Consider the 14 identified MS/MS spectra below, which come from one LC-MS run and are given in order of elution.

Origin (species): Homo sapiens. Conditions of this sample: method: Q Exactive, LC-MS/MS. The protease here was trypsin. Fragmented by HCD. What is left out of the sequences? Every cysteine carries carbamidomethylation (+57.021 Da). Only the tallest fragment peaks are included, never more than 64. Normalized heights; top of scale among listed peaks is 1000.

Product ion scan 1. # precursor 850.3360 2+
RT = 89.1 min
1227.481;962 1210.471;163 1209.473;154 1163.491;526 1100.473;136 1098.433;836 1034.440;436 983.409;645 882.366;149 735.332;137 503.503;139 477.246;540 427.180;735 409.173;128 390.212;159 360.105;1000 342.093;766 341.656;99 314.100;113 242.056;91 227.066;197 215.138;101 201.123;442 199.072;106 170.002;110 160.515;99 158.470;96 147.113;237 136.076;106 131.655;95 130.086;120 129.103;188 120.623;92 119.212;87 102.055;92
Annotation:
a1	102.055
y1-H2O	129.103
y1-NH3	130.086
y1	147.113
b2-H2O	227.066
b3-H2O	342.093
b3	360.105
y3	390.212
y4	477.246
y6	735.332
y7	882.366
y8	983.409
y9-CH4SO	1034.440
y9	1098.433
y10-CH4SO	1163.491
y10-H2O	1209.473
y10-NH3	1210.471
y10	1227.481
Peptide: EDDIEDTM[+15.9949]EESGWK - near certain, 99%

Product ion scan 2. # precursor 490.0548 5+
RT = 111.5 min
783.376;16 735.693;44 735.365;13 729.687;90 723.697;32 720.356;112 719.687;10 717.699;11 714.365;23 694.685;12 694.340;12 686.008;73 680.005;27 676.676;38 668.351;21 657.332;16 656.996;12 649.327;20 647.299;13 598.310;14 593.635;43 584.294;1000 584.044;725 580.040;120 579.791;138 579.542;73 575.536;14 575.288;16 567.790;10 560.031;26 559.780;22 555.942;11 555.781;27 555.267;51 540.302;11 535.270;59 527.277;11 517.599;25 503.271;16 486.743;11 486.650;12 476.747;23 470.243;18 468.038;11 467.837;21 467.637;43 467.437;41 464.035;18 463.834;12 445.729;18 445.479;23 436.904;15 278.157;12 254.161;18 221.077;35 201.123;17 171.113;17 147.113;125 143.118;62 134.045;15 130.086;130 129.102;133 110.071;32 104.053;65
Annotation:
imm. M	104.053
imm. H	110.071
y1-H2O	129.102
y1-NH3	130.086
y1	147.113
y2	278.157
y20^5	467.437
y20^5 iso1	467.637
y20^5 iso2	467.837
y20^5 iso3	468.038
y9++	476.747
p-NH3^5	486.650
y14+++	517.599
y11++	555.781
y15+++	555.942
y16+++	593.635
b5	668.351
b18+++	694.685
b19+++	723.697
Peptide: IPRWDLDRFHGTSSRIGSSMK - very likely, 90%

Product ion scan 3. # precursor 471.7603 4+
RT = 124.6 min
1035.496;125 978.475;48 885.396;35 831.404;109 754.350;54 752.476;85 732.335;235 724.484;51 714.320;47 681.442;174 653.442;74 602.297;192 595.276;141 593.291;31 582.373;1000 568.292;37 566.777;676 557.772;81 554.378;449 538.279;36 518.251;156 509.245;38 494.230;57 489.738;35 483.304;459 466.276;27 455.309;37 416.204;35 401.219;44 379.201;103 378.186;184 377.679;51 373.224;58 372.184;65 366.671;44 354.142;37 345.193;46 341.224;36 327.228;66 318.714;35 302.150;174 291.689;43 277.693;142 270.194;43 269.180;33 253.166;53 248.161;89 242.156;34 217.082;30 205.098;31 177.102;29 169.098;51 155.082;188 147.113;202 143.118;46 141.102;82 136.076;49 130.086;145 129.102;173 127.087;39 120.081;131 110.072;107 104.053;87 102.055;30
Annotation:
imm. M	104.053
imm. H	110.072
imm. F	120.081
b2-NH3++	127.087
y1-H2O	129.102
y1-NH3	130.086
internal AP-CO	141.102
y1	147.113
internal PG	155.082
internal AP	169.098
internal GF-CO	177.102
internal GF	205.098
internal TD	217.082
b4++	242.156
y2	248.161
b2-NH3	253.166
b2	270.194
b5++	291.689
internal PGF	302.150
b6++	341.224
internal HTD	354.142
y6++	366.671
y10+++	378.186
y3	379.201
internal PGFV	401.219
y7++	416.204
a4	455.309
b4-NH3	466.276
b4	483.304
y8++	489.738
y4	494.230
y9-H2O++	509.245
y9++	518.251
internal PGFVH	538.279
a5	554.378
y10-H2O++	557.772
y10++	566.777
b5	582.373
y11-H2O++	593.291
y5	595.276
y11++	602.297
a6	653.442
b6	681.442
y6-H2O	714.320
a7	724.484
y6	732.335
b7	752.476
y7	831.404
y8	978.475
y9	1035.496
Peptide: IRVNVVAPGFVHTDMTK - near certain, 99%

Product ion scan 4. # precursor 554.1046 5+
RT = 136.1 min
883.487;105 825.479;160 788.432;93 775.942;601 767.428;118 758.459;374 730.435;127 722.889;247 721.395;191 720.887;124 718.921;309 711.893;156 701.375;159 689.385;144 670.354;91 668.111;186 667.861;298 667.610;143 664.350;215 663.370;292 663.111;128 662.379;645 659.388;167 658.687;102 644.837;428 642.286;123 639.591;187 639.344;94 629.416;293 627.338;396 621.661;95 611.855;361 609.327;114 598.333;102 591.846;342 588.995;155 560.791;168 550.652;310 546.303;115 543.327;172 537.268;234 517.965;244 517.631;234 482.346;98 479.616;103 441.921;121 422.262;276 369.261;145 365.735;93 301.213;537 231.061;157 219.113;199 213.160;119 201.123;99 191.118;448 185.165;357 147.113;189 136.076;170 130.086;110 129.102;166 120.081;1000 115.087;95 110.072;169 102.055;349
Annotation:
imm. E	102.055
imm. H	110.072
imm. F	120.081
y1-H2O	129.102
y1-NH3	130.086
y1	147.113
a2	185.165
b2	213.160
internal N[+0.9840]D	231.061
b3	369.261
y7++	422.262
y11+++	441.921
y12+++	479.616
b4	482.346
y13+++	517.631
y13+++ iso1	517.965
y9++	543.327
internal RLFE	546.303
y14+++	550.652
y15+++	588.995
y10++	611.855
y16+++	627.338
b5	629.416
y11++	662.379
y17+++	670.354
y12++	718.921
b6	758.459
y13-NH3++	767.428
y13++	775.942
y14++	825.479
Peptide: VLRLFEEN[+0.9840]DVNLTHIESRPSRLK - very likely, 90%

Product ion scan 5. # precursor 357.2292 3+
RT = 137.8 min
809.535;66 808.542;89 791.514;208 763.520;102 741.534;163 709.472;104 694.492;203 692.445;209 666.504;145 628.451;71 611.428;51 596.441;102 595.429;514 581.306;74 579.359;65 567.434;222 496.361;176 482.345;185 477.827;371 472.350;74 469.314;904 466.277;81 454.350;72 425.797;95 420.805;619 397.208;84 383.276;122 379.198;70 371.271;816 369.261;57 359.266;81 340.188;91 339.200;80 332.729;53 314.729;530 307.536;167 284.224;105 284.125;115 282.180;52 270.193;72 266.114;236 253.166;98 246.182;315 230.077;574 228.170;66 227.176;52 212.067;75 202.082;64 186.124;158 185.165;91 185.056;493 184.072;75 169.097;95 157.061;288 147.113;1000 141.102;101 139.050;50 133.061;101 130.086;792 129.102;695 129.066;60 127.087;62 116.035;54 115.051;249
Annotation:
y1-H2O	129.102
y1-NH3	130.086
y1	147.113
a2	202.082
b2-H2O	212.067
internal LL	227.176
y2-H2O	228.170
b2	230.077
y2	246.182
internal IR	270.193
y5++	314.729
y3	359.266
internal VIR	369.261
y6++	371.271
internal IRL	383.276
y7++	420.805
y8-NH3++	469.314
y4	472.350
y8++	477.827
internal VIRL	482.345
internal IRLL	496.361
b5-NH3	581.306
y5-NH3	611.428
y5	628.451
y6	741.534
Peptide: N[+0.9840]NVIRLLVK - very likely, 90%; alternatively NN[+0.9840]VIRLLVK - long shot, 5%

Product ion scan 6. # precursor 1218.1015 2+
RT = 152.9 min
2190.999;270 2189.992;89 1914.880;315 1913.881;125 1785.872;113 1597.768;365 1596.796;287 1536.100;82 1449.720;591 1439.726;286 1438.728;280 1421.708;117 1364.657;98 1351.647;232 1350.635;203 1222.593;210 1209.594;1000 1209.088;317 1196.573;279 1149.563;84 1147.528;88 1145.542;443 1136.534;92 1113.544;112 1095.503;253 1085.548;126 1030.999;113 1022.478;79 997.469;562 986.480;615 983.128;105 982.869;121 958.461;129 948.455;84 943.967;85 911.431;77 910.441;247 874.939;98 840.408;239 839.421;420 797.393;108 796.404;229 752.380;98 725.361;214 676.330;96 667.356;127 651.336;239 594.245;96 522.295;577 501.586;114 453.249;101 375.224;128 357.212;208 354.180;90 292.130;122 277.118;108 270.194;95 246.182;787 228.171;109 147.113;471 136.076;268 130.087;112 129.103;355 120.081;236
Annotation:
imm. F	120.081
y1-H2O	129.103
y1-NH3	130.087
imm. Y	136.076
y1	147.113
y2-H2O	228.171
y2	246.182
b2	270.194
internal EF	277.118
internal PQQ	354.180
y3-H2O	357.212
y3	375.224
internal PQQV	453.249
y4	522.295
y5	651.336
b5	667.356
b12++	725.361
y6	752.380
b6	796.404
y7	839.421
b7	910.441
b16-H2O++	948.455
y8	986.480
b8	997.469
b17-NH3++	1022.478
b17++	1030.999
y9	1085.548
b18++	1095.503
b19-NH3++	1136.534
y10-NH3	1196.573
p-H2O++	1209.088
p-NH3++	1209.594
b10	1222.593
b11	1350.635
b11 iso1	1351.647
y12-NH3	1421.708
y12	1438.728
y12 iso1	1439.726
b12	1449.720
b13	1596.796
b16	1913.881
y16-NH3	1914.880
b18	2189.992
Peptide: IRAYYENSPQQVFSTEFEVK - near certain, 99%

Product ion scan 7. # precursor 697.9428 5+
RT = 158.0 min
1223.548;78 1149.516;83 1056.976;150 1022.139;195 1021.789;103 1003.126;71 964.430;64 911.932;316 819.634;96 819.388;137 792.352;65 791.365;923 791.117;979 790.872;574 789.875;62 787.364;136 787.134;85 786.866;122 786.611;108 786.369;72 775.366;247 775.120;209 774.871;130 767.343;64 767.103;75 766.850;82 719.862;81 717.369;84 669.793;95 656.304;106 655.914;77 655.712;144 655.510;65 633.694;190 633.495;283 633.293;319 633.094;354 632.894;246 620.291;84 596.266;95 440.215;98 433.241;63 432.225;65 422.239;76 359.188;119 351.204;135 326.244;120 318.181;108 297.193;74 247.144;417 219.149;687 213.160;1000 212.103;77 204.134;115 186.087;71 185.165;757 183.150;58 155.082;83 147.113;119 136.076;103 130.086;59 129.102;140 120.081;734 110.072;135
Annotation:
imm. H	110.072
imm. F	120.081
y1-H2O	129.102
y1-NH3	130.086
y1	147.113
a2	185.165
internal PGG	212.103
b2	213.160
b3	326.244
y6++	359.188
y4	433.241
internal PGGID	440.215
y28^5	632.894
y28^5 iso1	633.094
y28^5 iso2	633.293
y28^5 iso3	633.495
y29^5	655.510
y29^5 iso1	655.712
y29^5 iso2	655.914
y6	717.369
y14++	789.875
y16++	911.932
Peptide: LVLPGGIDTHTHM[+15.9949]QFPFMGSRSIDDFHQGTK - very likely, 90%

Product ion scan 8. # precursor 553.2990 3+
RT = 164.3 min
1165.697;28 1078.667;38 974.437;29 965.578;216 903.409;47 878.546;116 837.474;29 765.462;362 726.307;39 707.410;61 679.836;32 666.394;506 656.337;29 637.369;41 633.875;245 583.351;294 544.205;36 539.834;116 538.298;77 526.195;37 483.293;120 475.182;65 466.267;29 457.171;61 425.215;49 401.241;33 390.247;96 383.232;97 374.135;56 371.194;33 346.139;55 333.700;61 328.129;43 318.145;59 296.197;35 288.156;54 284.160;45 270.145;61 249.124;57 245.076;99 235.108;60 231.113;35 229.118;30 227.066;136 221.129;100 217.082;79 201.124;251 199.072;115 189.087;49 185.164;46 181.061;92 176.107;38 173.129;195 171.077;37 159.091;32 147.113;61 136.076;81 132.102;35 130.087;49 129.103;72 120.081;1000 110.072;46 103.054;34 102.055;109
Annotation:
a1	102.055
imm. F	120.081
y1-H2O	129.103
y1-NH3	130.087
imm. Y	136.076
y1	147.113
internal TS-H2O	171.077
internal SL-CO	173.129
internal TS	189.087
internal SL	201.124
a2	217.082
internal FT-CO	221.129
b2-H2O	227.066
internal FT-H2O	231.113
b2	245.076
internal FT	249.124
internal SLS-H2O	270.145
internal SLS	288.156
y5++	333.700
b3-H2O	374.135
y6++	383.232
y3	390.247
internal SLSL	401.241
b4-H2O	475.182
y8++	483.293
y9++	539.834
y10++	583.351
y11++	633.875
y5	666.394
y12++	707.410
y6	765.462
y7	878.546
y8	965.578
y9	1078.667
y10	1165.697
Peptide: EDFTSLSLVLYSRK - near certain, 99%

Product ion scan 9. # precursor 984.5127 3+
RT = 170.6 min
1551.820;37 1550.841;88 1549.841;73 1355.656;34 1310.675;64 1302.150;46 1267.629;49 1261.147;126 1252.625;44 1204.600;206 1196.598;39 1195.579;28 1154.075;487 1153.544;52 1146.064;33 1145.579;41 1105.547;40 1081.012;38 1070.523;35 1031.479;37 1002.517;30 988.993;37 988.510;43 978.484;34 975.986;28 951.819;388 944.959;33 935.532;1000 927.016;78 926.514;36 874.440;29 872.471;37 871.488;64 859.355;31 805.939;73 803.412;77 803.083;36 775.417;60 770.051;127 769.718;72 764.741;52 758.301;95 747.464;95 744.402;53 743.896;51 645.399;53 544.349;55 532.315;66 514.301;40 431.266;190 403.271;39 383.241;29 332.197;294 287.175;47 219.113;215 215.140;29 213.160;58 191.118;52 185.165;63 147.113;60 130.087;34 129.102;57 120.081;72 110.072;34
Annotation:
imm. H	110.072
imm. F	120.081
y1-H2O	129.102
y1-NH3	130.087
y1	147.113
internal IV-CO	185.165
a2	191.118
internal IV	213.160
internal LT	215.140
b2	219.113
b3	332.197
y3	383.241
a4	403.271
b4	431.266
b5	544.349
b6	645.399
y13++	775.417
y19++	1105.547
y20++	1154.075
y21++	1204.600
y22-NH3++	1252.625
y22++	1261.147
y23-NH3++	1302.150
y23++	1310.675
y13	1549.841
y13 iso1	1550.841
Peptide: AFIVLTPAYSSHDPEALTRELQEHVK - very likely, 90%

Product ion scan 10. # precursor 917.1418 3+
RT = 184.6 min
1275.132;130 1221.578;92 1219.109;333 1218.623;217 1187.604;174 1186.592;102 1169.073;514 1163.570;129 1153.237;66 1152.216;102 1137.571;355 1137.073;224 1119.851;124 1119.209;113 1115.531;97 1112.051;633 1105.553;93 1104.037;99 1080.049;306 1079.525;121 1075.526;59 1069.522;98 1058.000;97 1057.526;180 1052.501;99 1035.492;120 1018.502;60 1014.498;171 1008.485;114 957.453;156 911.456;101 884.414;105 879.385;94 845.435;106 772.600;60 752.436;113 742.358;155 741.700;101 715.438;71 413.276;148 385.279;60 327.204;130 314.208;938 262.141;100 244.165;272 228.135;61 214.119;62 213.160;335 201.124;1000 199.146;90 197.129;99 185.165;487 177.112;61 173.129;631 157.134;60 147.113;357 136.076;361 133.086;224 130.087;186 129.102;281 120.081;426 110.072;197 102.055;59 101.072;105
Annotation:
imm. E	102.055
imm. H	110.072
imm. F	120.081
y1-H2O	129.102
y1-NH3	130.087
imm. Y	136.076
y1	147.113
a2	173.129
internal LV-CO	185.165
internal PV	197.129
b2	201.124
internal LV	213.160
internal VN	214.119
y2	262.141
b3	314.208
internal LVN	327.204
a4	385.279
b4	413.276
y6	742.358
p-NH3+++	911.456
y15++	957.453
y18-CH4SO++	1080.049
y18++	1112.051
y19-CH4SO++	1137.073
y19-CH4SO++ iso1	1137.571
y19++	1169.073
y20++	1218.623
y21++	1275.132
Peptide: SLLVNPVLFPNREDYIHLM[+15.9949]GYDK - very likely, 90%

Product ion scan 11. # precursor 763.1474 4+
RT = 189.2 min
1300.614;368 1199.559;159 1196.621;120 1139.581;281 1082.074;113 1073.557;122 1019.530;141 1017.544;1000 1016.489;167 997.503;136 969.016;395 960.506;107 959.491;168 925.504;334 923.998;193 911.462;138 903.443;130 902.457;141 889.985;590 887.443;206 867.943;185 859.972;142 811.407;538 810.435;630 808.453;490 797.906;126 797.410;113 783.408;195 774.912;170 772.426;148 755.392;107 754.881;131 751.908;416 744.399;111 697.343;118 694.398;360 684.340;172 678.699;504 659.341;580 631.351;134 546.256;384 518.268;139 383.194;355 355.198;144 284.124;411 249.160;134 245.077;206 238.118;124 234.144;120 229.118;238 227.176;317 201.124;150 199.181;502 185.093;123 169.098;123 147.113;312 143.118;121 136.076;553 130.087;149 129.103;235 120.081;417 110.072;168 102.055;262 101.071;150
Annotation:
imm. Q	101.071
imm. E	102.055
y1-H2O	129.103
y1-NH3	130.087
imm. Y	136.076
y1	147.113
b2	169.098
internal PS	185.093
internal LI-CO	199.181
internal ID-CO	201.124
internal LI	227.176
internal ID	229.118
internal DE	245.077
b3	284.124
a4	355.198
b4	383.194
b5	546.256
b6	659.341
y18+++	678.699
y12++	694.398
y13++	751.908
b7	772.426
y14++	808.453
y15++	889.985
y16++	925.504
y17-NH3++	960.506
y17++	969.016
b9	1016.489
y18++	1017.544
y19-NH3++	1073.557
y19++	1082.074
y20++	1139.581
Peptide: PADVYLIDEPSAYLDSEQRLMAARVVK - near certain, 99%

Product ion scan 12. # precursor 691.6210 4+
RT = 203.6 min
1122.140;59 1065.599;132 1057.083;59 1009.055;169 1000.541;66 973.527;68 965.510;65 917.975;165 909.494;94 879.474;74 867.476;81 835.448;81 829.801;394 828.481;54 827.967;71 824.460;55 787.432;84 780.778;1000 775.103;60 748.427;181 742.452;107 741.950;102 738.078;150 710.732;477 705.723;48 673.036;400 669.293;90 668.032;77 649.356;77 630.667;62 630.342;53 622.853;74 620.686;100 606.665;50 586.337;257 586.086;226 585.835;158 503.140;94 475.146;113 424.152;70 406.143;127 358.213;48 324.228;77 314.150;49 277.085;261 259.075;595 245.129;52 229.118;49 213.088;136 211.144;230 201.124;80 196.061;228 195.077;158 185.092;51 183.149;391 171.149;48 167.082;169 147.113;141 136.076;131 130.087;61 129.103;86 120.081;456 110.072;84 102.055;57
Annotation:
a1	102.055
imm. F	120.081
y1-H2O	129.103
y1-NH3	130.087
imm. Y	136.076
y1	147.113
internal PI-CO	183.149
internal PI	211.144
b2-CH4SO	213.088
internal FP	245.129
b2-H2O	259.075
b2	277.085
internal PII	324.228
internal FPI	358.213
b3-H2O	406.143
b3	424.152
y20++++	585.835
y20++++ iso1	586.086
y9++	586.337
y15+++	606.665
y16+++	649.356
y17+++	673.036
y18+++	710.732
y12++	741.950
y12++ iso1	742.452
y19+++	748.427
y20+++	780.778
y14++	827.967
y21+++	829.801
y15++	909.494
y16++	973.527
y17-NH3++	1000.541
y17++	1009.055
y18-NH3++	1057.083
y18++	1065.599
y19++	1122.140
Peptide: EM[+15.9949]FPIIAQYGDVLVRNLRREAEK - near certain, 99%

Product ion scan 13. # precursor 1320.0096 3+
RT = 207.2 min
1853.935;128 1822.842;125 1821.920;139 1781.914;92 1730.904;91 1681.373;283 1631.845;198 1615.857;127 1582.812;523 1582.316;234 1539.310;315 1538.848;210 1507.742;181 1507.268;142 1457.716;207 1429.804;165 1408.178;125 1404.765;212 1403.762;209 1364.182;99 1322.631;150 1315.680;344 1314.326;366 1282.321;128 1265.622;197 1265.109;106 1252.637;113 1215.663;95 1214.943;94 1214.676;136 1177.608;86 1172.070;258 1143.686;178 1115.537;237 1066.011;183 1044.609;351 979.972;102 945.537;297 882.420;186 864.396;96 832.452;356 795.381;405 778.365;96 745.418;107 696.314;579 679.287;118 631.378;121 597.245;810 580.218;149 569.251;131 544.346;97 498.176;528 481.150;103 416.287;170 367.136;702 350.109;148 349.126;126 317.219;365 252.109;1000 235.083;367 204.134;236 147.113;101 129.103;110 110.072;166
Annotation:
imm. H	110.072
y1-H2O	129.103
y1	147.113
y2	204.134
b2-NH3	235.083
b2	252.109
y3	317.219
b3-H2O	349.126
b3-NH3	350.109
b3	367.136
y4	416.287
b4-NH3	481.150
b4	498.176
y6	544.346
a5	569.251
b5-NH3	580.218
b5	597.245
y7	631.378
b6-NH3	679.287
b6	696.314
y8	745.418
b7-NH3	778.365
b7	795.381
y9	832.452
b8-H2O	864.396
b8	882.420
y10	945.537
b17++	979.972
y11	1044.609
b19++	1066.011
b20++	1115.537
y12	1143.686
b21++	1172.070
b22++	1265.109
b22++ iso1	1265.622
p-NH3+++	1314.326
b25++	1408.178
y15	1429.804
b26++	1457.716
y30++	1582.316
y30++ iso1	1582.812
y31++	1631.845
y32++	1681.373
y33++	1730.904
y35++	1853.935
Peptide: NHDMVVVSPILERDSEHGDVLWNTAVVISNSGAVLGK - near certain, 99%

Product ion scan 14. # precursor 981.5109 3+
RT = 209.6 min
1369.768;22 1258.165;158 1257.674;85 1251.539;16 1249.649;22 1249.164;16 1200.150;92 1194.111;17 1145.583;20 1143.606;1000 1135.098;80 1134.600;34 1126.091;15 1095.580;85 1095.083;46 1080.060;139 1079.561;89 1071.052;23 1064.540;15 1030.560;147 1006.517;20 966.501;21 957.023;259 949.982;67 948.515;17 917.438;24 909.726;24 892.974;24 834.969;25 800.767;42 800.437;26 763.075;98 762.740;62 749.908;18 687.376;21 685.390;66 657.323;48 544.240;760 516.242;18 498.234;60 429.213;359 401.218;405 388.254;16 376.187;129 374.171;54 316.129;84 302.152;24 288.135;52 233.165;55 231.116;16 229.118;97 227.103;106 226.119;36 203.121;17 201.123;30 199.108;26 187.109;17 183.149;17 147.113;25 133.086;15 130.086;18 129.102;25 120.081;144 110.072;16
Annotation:
imm. F	120.081
y1-H2O	129.102
y1-NH3	130.086
y1	147.113
internal PE-CO	199.108
internal ID-CO	201.123
internal PE	227.103
internal ID	229.118
a3	288.135
internal PFG	302.152
b3	316.129
internal PEF	374.171
internal FID	376.187
y3	388.254
a4	401.218
b4	429.213
a5	516.242
b5	544.240
b6	657.323
y11++	685.390
y12++	749.908
y14++	834.969
y16-NH3++	948.515
y16++	957.023
y17++	1030.560
y18++	1095.083
y18++ iso1	1095.580
y19-H2O++	1134.600
y19-NH3++	1135.098
y19++	1143.606
y20++	1200.150
y21++	1257.674
y21++ iso1	1258.165
y11	1369.768
Peptide: [-17.0265]-QGFIDLPEFPFGLEPRVATRWDIQK - near certain, 99%